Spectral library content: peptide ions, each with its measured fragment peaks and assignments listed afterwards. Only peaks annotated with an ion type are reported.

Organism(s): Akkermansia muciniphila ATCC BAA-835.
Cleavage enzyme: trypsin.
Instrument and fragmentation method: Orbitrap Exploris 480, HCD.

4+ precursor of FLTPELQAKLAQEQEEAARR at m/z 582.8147
[
102.055[5] <imm(E)>
120.081[79] <imm(F)>
171.113[7] <internal TP-CO>
175.119[7] <y1>
199.108[14] <internal TP>
215.139[7] <internal LT>
227.103[18] <internal PE>
233.165[67] <a2>
261.160[32] <b2>
328.149[8] <internal TPE>
340.187[6] <internal PEL>
362.207[8] <b3>
430.222[5] <y7²⁺>
441.234[3] <internal LTPE>
468.244[4] <internal PELQ>
492.513[12] <y17⁴⁺>
492.764[12] <y17⁴⁺ iso1>
558.774[5] <y9²⁺>
578.311[5] <precursor-H2O⁴⁺>
578.560[5] <precursor-NH3⁴⁺>
580.984[20] <y15³⁺>
594.292[18] <y10²⁺>
623.998[12] <y16³⁺>
624.332[16] <y16³⁺ iso1>
650.836[22] <y11²⁺>
656.349[100] <y17³⁺>
690.032[53] <y18³⁺>
714.881[21] <y12²⁺>
750.401[39] <y13²⁺>
805.423[3] <y14-H2O²⁺>
805.918[9] <y14-NH3²⁺>
814.430[36] <y14²⁺>
870.974[35] <y15²⁺>
926.986[4] <y16-NH3²⁺>
935.494[25] <y16²⁺>
984.023[11] <y17²⁺>
]
Confidence: very strong

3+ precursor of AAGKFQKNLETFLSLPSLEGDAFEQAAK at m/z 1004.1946
[
120.081[14] <imm(F)>
129.102[21] <y1-H2O>
185.093[6] <internal PS>
186.125[7] <internal GK>
249.124[7] <internal TF>
417.245[5] <y4>
427.218[6] <internal PSLE>
546.290[5] <y5>
586.316[6] <b11-NH3²⁺>
603.326[11] <b6>
659.359[9] <b12-H2O²⁺>
659.849[5] <b12-NH3²⁺>
668.356[10] <b12²⁺>
681.831[38] <y13²⁺>
693.362[8] <y6>
716.389[5] <b13-NH3²⁺>
724.896[9] <b13²⁺>
738.369[6] <y14²⁺>
759.412[23] <b14-H2O²⁺>
764.393[12] <y7>
768.416[14] <b14²⁺>
815.951[8] <b15-H2O²⁺>
824.955[7] <b15²⁺>
825.457[8] <b15²⁺ iso1>
879.425[5] <y8>
936.443[24] <y9>
958.532[5] <b9>
1065.493[23] <y10>
1087.589[6] <b10>
1178.575[8] <y11>
1265.604[11] <y12>
1362.657[100] <y13>
1475.725[4] <y14>
1562.772[7] <y15>
1648.922[7] <b15>
1649.915[8] <b15 iso1>
]
Confidence: very strong

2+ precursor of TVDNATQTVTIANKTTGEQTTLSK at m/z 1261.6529
[
173.129[8] <a2>
234.145[12] <y2>
347.230[16] <y3>
448.276[25] <y4>
483.219[13] <b5-H2O>
484.206[12] <b5-NH3>
501.232[25] <b5>
549.324[16] <y5>
584.267[15] <b6-H2O>
585.256[10] <b6-NH3>
602.276[14] <b6>
677.391[18] <y6>
712.321[18] <b7-H2O>
730.334[19] <b7>
813.376[28] <b8-H2O>
831.384[20] <b8>
863.450[20] <y8>
912.441[22] <b9-H2O>
930.449[12] <b9>
964.496[24] <y9>
1011.535[16] <y19²⁺>
1013.489[24] <b10-H2O>
1031.513[12] <b10>
1047.060[9] <y20²⁺>
1047.559[19] <y20²⁺ iso1>
1065.544[38] <y10>
1104.086[25] <y21²⁺>
1126.572[10] <b11-H2O>
1127.572[15] <b11-NH3>
1144.582[8] <b11>
1161.592[22] <y22²⁺>
1193.646[18] <y11>
1252.650[33] <precursor-H2O²⁺>
1253.146[100] <precursor-NH3²⁺>
1307.682[34] <y12>
1378.719[72] <y13>
1491.792[25] <y14>
1592.857[54] <y15>
1691.929[15] <y16>
1792.980[15] <y17>
]
Confidence: very strong